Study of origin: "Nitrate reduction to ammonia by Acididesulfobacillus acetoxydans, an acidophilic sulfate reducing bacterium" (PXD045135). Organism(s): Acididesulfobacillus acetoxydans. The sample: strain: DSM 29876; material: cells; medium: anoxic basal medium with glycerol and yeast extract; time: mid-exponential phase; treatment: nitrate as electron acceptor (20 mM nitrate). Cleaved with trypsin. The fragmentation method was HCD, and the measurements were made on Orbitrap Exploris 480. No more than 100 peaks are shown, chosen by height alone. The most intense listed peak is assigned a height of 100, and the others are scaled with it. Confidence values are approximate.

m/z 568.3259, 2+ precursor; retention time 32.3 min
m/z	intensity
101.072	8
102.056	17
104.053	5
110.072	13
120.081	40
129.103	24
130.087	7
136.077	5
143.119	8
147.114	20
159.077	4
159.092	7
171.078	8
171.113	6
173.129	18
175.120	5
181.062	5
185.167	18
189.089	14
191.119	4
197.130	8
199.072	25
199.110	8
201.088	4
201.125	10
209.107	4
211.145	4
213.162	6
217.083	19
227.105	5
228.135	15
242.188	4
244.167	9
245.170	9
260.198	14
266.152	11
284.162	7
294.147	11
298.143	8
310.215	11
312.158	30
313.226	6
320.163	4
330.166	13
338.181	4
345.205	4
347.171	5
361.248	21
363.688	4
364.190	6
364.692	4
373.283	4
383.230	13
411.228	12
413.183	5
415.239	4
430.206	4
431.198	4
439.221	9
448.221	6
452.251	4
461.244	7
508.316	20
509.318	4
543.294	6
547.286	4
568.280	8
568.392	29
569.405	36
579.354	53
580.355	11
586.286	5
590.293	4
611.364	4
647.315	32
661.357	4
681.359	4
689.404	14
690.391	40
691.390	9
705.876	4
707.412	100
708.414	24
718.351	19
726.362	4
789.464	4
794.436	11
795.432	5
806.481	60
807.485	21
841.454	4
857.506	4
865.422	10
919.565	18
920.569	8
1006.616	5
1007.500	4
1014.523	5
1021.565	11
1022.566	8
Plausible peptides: {"ESLVQAFTLK": 0.99}
PTMs: none | Formula: C52H86N12O16 | Precursor mass error: +7.7 ppm | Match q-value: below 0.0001 | Taxon: Acididesulfobacillus acetoxydans | Neutral mass: 1134.637 Da
Matched peaks: 101.07 imm Q, 102.06 a_1, 120.08 imm F, 129.10 y_1-H2O, 130.09 y_1-NH3, 147.11 y_1, 173.13 internal SL-CO, 185.17 internal LV-CO, 189.09 a_2, 199.07 b_2-H2O, 201.13 internal SL, 213.16 internal LV, 217.08 b_2, 228.14 internal VQ, 242.19 y_2-H2O, 260.20 y_2, 312.16 b_3-H2O, 320.16 internal AFT, 330.17 b_3, 345.21 y_6-H2O 2+, 347.17 internal QAF, 361.25 y_3, 411.23 b_4-H2O, 448.22 internal QAFT, 508.32 y_4, 509.32 y_4 13C, 579.35 y_5, 580.36 y_5 13C, 689.40 y_6-H2O, 690.39 y_6-NH3, 691.39 y_6-NH3 13C, 707.41 y_6, 708.41 y_6 13C, 806.48 y_7, 807.49 y_7 13C, 919.57 y_8, 920.57 y_8 13C
Likely co-fragmented peptide: TEQNLLAAFAGESQAR, 3+, precursor 569.29. Ions: 175.12 y_1, 586.29 b_5, 590.29 y_5, 647.32 y_6, 718.35 y_7, 865.42 y_8, 1007.50 y_10